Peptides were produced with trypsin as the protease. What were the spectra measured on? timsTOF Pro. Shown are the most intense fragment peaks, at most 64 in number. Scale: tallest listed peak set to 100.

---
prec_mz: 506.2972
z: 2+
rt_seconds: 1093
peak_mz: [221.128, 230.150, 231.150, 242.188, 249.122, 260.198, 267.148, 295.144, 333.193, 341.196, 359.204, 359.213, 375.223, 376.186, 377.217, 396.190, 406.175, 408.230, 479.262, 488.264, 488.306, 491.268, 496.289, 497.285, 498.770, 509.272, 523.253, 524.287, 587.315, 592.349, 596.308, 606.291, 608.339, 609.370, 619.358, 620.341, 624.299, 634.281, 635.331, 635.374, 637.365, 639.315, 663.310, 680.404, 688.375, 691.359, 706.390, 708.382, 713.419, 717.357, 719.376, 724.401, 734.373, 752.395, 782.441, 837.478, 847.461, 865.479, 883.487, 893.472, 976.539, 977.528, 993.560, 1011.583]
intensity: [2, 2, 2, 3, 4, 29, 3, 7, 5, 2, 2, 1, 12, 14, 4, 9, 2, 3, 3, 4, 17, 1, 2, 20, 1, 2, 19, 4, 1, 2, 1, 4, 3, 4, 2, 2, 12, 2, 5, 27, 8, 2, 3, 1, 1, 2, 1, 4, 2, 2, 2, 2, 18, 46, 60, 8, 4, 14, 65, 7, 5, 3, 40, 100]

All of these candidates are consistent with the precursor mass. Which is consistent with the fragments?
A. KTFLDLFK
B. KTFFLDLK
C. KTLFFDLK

It is B, KTFFLDLK. Match counts for b and y ions: 6 for A, 12 for B and 8 for C.

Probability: 99%
Peak annotations:
mz,ion
260.198,y2
375.223,y3
488.306,y4
635.374,y5
782.441,y6
883.487,y7
230.150,b2
377.217,b3
524.287,b4
637.365,b5
752.395,b6
865.479,b7
359.204,b3-H2O
619.358,b5-H2O
620.341,b5-NH3
847.461,b7-H2O
496.289,a4
609.370,a5
724.401,a6
837.478,a7
497.285,prec-H2O(2+)
1011.583,prec
221.128,int(TF-CO)
249.122,int(TF)
267.148,int(FF-CO)
295.144,int(FF)
376.186,int(FLD)
396.190,int(TFF)
408.230,int(FFL)
509.272,int(TFFL)
523.253,int(FFLD)